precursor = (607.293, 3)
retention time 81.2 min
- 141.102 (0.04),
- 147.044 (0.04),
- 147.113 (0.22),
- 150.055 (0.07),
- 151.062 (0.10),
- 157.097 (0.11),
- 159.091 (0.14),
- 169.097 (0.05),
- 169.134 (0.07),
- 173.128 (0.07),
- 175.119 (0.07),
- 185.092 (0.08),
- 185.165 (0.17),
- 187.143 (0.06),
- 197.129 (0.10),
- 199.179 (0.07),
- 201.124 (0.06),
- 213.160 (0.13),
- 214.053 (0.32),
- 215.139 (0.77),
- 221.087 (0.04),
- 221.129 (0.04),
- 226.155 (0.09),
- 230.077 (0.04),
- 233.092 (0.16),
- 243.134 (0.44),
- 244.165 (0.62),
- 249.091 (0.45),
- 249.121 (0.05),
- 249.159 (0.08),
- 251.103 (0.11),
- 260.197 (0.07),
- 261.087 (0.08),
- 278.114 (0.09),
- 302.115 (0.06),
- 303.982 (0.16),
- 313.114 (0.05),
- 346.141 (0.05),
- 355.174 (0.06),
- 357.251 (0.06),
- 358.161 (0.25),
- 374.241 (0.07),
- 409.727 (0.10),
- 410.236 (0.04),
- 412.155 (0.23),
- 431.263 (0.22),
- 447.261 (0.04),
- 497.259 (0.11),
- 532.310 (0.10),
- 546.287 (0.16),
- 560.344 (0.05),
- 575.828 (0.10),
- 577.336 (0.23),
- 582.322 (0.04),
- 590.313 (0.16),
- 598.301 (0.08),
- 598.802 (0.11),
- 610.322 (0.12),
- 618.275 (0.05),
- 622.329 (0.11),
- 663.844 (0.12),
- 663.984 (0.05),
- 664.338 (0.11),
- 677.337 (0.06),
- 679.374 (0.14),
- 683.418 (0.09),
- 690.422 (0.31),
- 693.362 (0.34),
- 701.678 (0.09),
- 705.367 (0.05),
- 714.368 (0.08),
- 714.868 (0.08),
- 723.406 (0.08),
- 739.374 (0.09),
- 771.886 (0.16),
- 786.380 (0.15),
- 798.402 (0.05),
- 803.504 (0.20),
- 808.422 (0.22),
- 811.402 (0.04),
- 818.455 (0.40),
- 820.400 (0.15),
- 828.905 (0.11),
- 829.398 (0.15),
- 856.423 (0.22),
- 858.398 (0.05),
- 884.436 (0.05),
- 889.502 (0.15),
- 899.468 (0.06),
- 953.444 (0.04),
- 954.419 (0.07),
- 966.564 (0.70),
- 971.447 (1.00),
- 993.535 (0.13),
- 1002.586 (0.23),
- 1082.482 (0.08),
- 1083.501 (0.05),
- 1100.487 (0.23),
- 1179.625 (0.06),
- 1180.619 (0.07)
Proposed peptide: YNDTFWK(cam)EFGTNIK
How sure: 40%
Runners-up: something unlisted (60%)
Neutral mass: 1818.857 Da
Fragment annotation: 808.422 is y7; 147.113 is y1; 590.313 is y9++; 771.886 is y12++; 820.400 is y13-NH3++; 159.091 is immonium W; 679.374 is y6; 993.535 is y8; 663.844 is y10++; 828.905 is y13++; 532.310 is y5; 278.114 is b2; 261.087 is b2-NH3; 714.868 is y11++ 13C; 714.368 is y11++; 260.197 is y2; 1180.619 is y9 13C; 374.241 is y3; 1179.625 is y9; 705.367 is y11-H2O++

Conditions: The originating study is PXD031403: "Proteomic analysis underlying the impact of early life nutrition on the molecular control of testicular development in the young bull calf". The material is from Bos taurus. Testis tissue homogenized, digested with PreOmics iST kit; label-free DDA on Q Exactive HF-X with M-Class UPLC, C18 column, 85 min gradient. The protein sample was treated with trypsin for digestion. These are HCD spectra.